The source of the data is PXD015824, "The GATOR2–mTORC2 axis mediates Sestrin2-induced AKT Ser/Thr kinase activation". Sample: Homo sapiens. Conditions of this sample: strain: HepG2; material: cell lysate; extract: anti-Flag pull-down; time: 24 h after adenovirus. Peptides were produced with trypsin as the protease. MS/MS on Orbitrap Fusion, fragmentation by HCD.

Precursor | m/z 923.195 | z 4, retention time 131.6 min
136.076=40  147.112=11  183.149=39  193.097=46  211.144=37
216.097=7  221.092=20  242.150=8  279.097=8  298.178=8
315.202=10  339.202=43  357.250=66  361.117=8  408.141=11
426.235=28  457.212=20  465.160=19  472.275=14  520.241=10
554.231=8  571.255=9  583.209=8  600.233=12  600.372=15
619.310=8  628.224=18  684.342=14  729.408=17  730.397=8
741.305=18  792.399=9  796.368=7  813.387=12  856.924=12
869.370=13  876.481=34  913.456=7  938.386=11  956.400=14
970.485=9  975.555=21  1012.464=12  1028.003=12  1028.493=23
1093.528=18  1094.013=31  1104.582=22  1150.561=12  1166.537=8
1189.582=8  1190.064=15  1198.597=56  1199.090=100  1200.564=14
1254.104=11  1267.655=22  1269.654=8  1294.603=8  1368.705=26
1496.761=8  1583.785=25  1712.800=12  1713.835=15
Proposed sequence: GYEDYLQSPLQPLMDNLESQTYEVFEKDPIK
Probability: 0.99
Modifications: none; Intensity explained: 84%; Cleavages seen: 25 of 30; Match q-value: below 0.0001; From protein: Protein arginine N-methyltransferase 5 (PRMT5, O14744); Position in protein: 303-333; Precursor neutral mass: 3688.751 Da
Ion assignments:
- 1199.090: y20(2+) iso1
- 357.250: y3
- 1198.597: y20(2+)
- 193.097: a2
- 339.202: internal-PLQ
- 136.076: imm. Y
- 183.149: internal-PL-CO
- 211.144: internal-PL
- 876.481: y7
- 426.235: internal-LQSP
- 1368.705: y11
- 1583.785: y13
- 1104.582: y9
- 1267.655: y10
- 975.555: y8
- 457.212: internal-PLMD
- 221.092: b2
- 465.160: b4
- 628.224: b5
- 741.305: b6
- 1093.528: y18(2+)
- 729.408: y6
- 600.372: y5
- 1190.064: y20-NH3(2+)
- 956.400: b8
- 472.275: y4
- 684.342: internal-PLMDNL
- 869.370: b7
- 600.233: a5
- 1028.003: y17(2+)
- 856.924: y14(2+)
- 408.141: internal-YED
- 938.386: b8-H2O
- 1254.104: y21-NH3(2+)
- 147.112: y1
- 520.241: internal-DYLQ
- 571.255: internal-PLMDN
- 970.485: y16(2+)
- 792.399: y13(2+)
- 242.150: internal-LQ
- 1294.603: b11
- 1166.537: b10
- 361.117: internal-MDN
- 1189.582: y20-H2O(2+)
- 1496.761: y12
- 298.178: internal-SPL
- 279.097: internal-DY
- 913.456: y15(2+)
- 216.097: internal-QS